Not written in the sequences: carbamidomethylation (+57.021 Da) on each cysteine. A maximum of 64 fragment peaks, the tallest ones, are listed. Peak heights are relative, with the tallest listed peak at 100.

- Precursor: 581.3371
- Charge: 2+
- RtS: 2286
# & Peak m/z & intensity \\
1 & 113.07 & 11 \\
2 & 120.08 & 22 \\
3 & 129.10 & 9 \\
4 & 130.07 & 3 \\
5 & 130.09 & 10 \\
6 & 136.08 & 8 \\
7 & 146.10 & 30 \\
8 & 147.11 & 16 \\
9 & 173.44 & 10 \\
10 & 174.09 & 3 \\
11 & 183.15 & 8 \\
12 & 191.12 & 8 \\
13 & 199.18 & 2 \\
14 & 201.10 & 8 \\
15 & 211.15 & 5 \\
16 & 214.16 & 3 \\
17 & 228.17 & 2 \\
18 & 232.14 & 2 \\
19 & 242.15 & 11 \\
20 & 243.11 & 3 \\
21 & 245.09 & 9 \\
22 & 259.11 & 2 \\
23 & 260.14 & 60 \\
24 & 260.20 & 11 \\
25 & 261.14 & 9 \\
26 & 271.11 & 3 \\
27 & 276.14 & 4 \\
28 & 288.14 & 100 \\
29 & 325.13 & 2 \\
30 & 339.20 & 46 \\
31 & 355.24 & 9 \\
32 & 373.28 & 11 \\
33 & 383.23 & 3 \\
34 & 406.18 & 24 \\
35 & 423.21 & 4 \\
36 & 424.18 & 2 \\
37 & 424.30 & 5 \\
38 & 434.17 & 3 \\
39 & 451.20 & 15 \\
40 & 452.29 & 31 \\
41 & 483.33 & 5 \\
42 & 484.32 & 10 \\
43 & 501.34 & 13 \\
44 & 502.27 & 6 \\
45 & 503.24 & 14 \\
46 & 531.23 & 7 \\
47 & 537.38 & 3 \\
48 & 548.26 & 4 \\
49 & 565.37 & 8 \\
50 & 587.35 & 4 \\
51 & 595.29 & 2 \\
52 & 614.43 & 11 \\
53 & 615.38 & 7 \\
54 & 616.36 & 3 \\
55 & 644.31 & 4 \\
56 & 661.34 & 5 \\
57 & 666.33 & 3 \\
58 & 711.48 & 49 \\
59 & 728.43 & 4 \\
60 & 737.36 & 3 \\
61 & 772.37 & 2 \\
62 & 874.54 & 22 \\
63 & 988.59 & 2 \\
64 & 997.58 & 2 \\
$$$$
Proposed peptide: [Delta:H(2)C(2)]-FNYPIQLLK
Reliability: 80%
Alternatives: something unlisted [20%]
Neutral mass: 1160.660 Da
Peak labels: 120.08 (imm(F)) | 129.10 (y1-H2O) | 130.09 (y1-NH3) | 136.08 (imm(Y)) | 146.10 (a1) | 147.11 (y1) | 174.09 (b1) | 183.15 (int. PI-CO) | 211.15 (int. PI) | 214.16 (int. IQ-CO) | 242.15 (int. IQ) | 260.14 (a2) | 260.20 (y2) | 271.11 (b2-NH3) | 288.14 (b2) | 339.20 (int. PIQ) | 355.24 (int. IQL) | 373.28 (y3) | 423.21 (a3) | 434.17 (b3-NH3) | 451.20 (b3) | 452.29 (int. PIQL) | 483.33 (y4-H2O) | 484.32 (y4-NH3) | 501.34 (y4) | 531.23 (b4-NH3) | 548.26 (b4) | 565.37 (int. PIQLL) | 614.43 (y5) | 644.31 (b5-NH3) | 661.34 (b5) | 711.48 (y6) | 772.37 (b6-NH3) | 874.54 (y7) | 988.59 (y8)

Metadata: The specimen is from Fusobacterium nucleatum subsp. nucleatum ATCC 23726. Conditions of this sample: strain: ATCC 23726. The digesting enzyme was trypsin. Acquisition details: instrument Orbitrap Fusion, fragmentation HCD.